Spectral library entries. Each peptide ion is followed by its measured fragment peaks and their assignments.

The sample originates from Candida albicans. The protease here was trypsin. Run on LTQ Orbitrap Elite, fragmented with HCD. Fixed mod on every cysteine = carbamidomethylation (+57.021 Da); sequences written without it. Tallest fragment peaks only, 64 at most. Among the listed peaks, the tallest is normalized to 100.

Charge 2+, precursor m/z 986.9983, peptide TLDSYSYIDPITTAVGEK
101.072 | 8%
120.081 | 8%
129.103 | 11% y1-H2O
130.087 | 7% y1-NH3
136.076 | 56% imm(Y)
147.114 | 15% y1
159.093 | 27%
175.120 | 7%
183.150 | 10% PI-CO internal
187.145 | 99% a2
203.068 | 19% DS internal
211.146 | 9% PI internal
215.140 | 52% b2
223.109 | 19% SY-CO internal
251.104 | 18% SY internal
294.182 | 8% PIT-H2O internal
298.142 | 8%
305.190 | 8%
312.194 | 12% PIT internal
320.126 | 14% SYS-H2O internal
322.189 | 34%
330.168 | 34% b3
333.180 | 40% y3
334.142 | 10%
338.136 | 10% SYS internal
348.122 | 13% DSY-H2O internal
366.132 | 8% DSY internal
399.190 | 22% b4-H2O
417.201 | 18% b4
432.249 | 24% y4
435.153 | 15%
447.227 | 7%
448.206 | 9%
449.166 | 9%
453.161 | 7% DSYS internal
466.269 | 7%
484.282 | 10% PITTA internal
503.285 | 21% y5
534.257 | 10%
535.250 | 8%
544.244 | 7%
552.274 | 7%
562.259 | 13% b5-H2O
581.294 | 10%
583.353 | 10%
599.311 | 7%
604.338 | 20% y6
631.275 | 13%
649.285 | 9% b6-H2O
663.315 | 29%
698.378 | 9%
705.382 | 34% y7
762.386 | 8%
863.430 | 12%
915.520 | 100% y9
989.558 | 12%
1026.500 | 15%
1030.547 | 55% y10
1097.532 | 25%
1143.632 | 40% y11
1210.617 | 8%
1298.653 | 7%
1306.696 | 24% y12
1393.731 | 33% y13
Est. probability: 99%